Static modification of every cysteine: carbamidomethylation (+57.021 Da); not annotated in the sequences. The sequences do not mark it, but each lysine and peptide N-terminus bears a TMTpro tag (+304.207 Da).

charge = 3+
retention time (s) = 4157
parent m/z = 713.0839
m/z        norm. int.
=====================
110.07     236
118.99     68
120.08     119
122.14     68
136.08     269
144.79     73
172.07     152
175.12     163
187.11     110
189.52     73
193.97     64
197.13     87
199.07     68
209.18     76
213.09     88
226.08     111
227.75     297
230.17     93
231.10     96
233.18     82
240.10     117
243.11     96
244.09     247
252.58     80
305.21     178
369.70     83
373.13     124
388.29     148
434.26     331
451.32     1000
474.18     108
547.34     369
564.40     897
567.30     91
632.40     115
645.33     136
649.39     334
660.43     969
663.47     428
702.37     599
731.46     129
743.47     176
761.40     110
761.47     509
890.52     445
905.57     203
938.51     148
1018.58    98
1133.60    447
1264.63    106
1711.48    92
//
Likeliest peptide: EILTEQDVNGAVLK
Posterior probability: 99%
Modifications: only the fixed ones; Calculated monoisotopic mass: 2136.2287 Da; Mass error: +0.5 ppm; Bonds covered: 11 of 13; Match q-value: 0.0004
Labelled peaks: 451.32 y(1), 660.43 b(3), 564.40 y(2), 761.47 b(4), 1133.60 b(7), 890.52 b(5), 663.47 y(3), 547.34 b(2), 434.26 b(1), 244.09 internal QD, 905.57 y(6), 305.21 whole tag, 743.47 b(4)-H2O, 172.07 internal NG, 373.13 internal EQD, 474.18 internal TEQD, 1018.58 b(6), 231.10 internal TE, 243.11 internal NGA, 213.09 internal TE-H2O

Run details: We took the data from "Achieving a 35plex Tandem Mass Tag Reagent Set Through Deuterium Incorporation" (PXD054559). The origin of the sample is Homo sapiens. The sample: material: cells. The proteins had been digested by trypsin. The experiment used HCD for fragmentation.